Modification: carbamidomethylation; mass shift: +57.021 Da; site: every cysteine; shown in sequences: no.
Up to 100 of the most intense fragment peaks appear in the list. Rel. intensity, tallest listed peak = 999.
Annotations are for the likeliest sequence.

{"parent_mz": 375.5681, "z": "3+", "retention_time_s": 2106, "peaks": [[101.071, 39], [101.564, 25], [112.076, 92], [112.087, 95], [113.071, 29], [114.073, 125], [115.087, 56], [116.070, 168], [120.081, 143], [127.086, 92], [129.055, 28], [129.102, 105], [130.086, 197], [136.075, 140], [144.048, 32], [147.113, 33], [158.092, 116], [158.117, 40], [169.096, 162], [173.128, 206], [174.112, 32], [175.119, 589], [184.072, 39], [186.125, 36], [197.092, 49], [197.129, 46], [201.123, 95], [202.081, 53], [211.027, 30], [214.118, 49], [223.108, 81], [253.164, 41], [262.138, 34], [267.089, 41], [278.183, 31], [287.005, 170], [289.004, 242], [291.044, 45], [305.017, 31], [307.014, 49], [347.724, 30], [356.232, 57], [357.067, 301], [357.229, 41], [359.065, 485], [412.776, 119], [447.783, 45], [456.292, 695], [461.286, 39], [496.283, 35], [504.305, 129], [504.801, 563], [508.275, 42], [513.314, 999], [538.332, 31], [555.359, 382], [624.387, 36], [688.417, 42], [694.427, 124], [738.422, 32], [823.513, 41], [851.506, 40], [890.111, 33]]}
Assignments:
175.119,y1 +R
555.359,y5
278.183,y5^2
356.232,y6^2 +R
412.776,y7^2 +I
456.292,y8^2 +S
513.314,y9^2 +N
214.118,b2 +VN
158.092,y1-17
538.332,y5-17
694.427,y6-17
347.724,y6-17^2
447.783,y8-17^2
504.305,y9-18^2
504.801,y9-17^2
197.092,b2-17
186.125,a2
173.128,SI-28 internal
184.072,NS-18 internal
201.123,SI internal
202.081,NS internal
112.087,R-17 immonium
Top hit: VNSIRPGLIR
Estimated confidence: 99%
PTMs: none
Chemical formula: C49H89N17O13
Precursor mass error: -0.1 ppm
Intensity explained: 56%
Cleavages seen: 6 of 9
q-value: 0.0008
Observed mass: 1123.682 Da

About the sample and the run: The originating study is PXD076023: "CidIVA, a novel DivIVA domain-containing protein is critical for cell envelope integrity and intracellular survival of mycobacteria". Sample conditions: organism: Mycobacterium smegmatis; material: cell lysate immunoprecipitate; treatment: anti-FLAG pull-down; time: 12 h growth. Peptides were generated by digestion with trypsin. Spectra from orbitrap, fragmentation method HCD.